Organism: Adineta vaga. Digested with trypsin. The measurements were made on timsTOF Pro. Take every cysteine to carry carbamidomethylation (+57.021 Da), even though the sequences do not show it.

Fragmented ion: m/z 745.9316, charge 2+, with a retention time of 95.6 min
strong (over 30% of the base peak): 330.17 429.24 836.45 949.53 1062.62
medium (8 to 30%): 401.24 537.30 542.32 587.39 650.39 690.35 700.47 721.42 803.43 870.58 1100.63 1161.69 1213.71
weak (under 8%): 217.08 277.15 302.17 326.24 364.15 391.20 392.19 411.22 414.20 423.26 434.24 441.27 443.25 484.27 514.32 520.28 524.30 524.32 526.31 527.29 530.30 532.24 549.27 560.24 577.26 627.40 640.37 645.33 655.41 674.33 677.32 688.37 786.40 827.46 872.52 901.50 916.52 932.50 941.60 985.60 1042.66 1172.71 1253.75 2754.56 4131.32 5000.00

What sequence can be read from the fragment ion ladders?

The neutral mass of the precursor (m/z 745.9316, 2+) is 1489.849 Da.

y series from the C-terminal end, starting value H2O + H+ (19.018):
y(n) 423.26: +404.24 = an unresolved gap
y(n) 537.30: +114.04 = N
y(n) 650.39: +113.09 = L/I
y(n) 721.42: +71.03 = A
y(n) 836.45: +115.03 = D
y(n) 949.53: +113.08 = L/I
y(n) 1062.62: +113.09 = L/I
y(n) 1161.69: +99.07 = V
From the last y ion to the whole peptide (MH+): 329.17 = an unresolved gap

Series: b; read from: N-terminus; start: a proton (1.007):
b2 217.08: +216.07 = a gap that could be D + T, or E + S
b3 330.17: +113.09 = L/I
b4 429.24: +99.07 = V
b5 542.32: +113.08 = L/I
b6 655.41: +113.09 = L/I

Sequence with mass gaps: [216.07]LVLLDALN[404.24]. L = Leu or Ile.

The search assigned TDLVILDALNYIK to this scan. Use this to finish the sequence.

The gap of 216.07 is TD, calculated 216.075.
The gap of 404.24 is YIK, calculated 404.242.
Its calculated mass is 1489.839 Da, and the precursor gives 1489.849.

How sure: 99%
Ions assigned: y3 = 423.26; y4 = 537.30; y5 = 650.39; y6 = 721.42; y7 = 836.45; y8 = 949.53; y9 = 1062.62; y10 = 1161.69; b2 = 217.08; b3 = 330.17; b4 = 429.24; b5 = 542.32; b6 = 655.41; y4-NH3 = 520.28; y8-NH3 = 932.50; b4-H2O = 411.22; a3 = 302.17; a4 = 401.24; a5 = 514.32; int. LVI = 326.24; int. LNY = 391.20; int. DALN = 414.20; int. DLVI = 441.27